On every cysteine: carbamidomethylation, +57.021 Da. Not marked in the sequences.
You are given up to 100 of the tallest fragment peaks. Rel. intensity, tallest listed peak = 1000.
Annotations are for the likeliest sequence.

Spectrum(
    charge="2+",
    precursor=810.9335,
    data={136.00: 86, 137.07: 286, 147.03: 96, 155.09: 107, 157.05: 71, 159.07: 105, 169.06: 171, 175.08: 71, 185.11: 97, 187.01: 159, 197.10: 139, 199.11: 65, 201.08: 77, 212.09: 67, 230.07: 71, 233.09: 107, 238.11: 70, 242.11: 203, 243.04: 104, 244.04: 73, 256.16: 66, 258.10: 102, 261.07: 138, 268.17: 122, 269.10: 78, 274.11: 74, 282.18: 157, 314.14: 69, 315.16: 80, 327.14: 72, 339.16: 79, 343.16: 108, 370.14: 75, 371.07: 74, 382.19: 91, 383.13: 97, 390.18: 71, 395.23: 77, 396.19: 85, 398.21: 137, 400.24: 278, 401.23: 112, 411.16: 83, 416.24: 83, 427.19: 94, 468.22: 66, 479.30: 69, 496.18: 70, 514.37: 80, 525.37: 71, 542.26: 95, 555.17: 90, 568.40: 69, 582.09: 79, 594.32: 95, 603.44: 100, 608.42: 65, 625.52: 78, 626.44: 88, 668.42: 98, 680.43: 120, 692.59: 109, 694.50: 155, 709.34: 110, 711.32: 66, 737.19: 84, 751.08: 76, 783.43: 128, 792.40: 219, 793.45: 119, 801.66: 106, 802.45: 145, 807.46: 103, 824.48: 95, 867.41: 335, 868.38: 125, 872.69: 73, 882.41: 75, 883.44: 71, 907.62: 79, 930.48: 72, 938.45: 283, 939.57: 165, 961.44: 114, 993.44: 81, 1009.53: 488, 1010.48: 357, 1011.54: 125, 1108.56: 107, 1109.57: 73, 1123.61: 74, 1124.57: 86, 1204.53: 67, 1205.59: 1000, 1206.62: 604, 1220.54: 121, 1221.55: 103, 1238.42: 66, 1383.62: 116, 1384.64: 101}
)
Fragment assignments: 1205.59 [y13] | 1206.62 [y13 iso1] | 1009.53 [y11] | 1010.48 [y11 iso1] | 867.41 [y9] | 938.45 [y10] | 792.40 [y8-18] | 169.06 [b2-18] | 939.57 [y10 iso1] | 187.01 [b2] | 282.18 [y2] | 398.21 [b5-18] | 868.38 [y9 iso1] | 793.45 [y8-18 iso1] | 709.34 [y7] | 1108.56 [y12] | 159.07 [a2] | 258.10 [b3] | 603.44 [y13(2+)] | 185.11 [y1] | 594.32 [b7-18 or y13-18(2+)] | 416.24 [b5] | 315.16 [b4] | 395.23 [y3] | 1109.57 [y12 iso1] | 230.07 [a3] | 608.42 [y6]
Possible identities:
- GEAGTPVAAGTTAAAIPR[+10.0083], 99%
Mods: a heavy SILAC label on R18; Formula: C62[13C]6H115N17[15N]4O24; Monoisotopic mass: 1619.8507 Da; Matched intensity: 44%; Cleavages seen: 13 of 17; From protein: Numb-like protein (NUMBL, Q9Y6R0); Residues: 275-292; Protein's organism: Homo sapiens

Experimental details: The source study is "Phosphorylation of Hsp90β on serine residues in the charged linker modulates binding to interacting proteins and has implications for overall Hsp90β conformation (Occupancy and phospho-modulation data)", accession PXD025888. This sample is of Homo sapiens origin. The mass spectrometer was Orbitrap Fusion. Fragment tolerance: 0.5 m/z.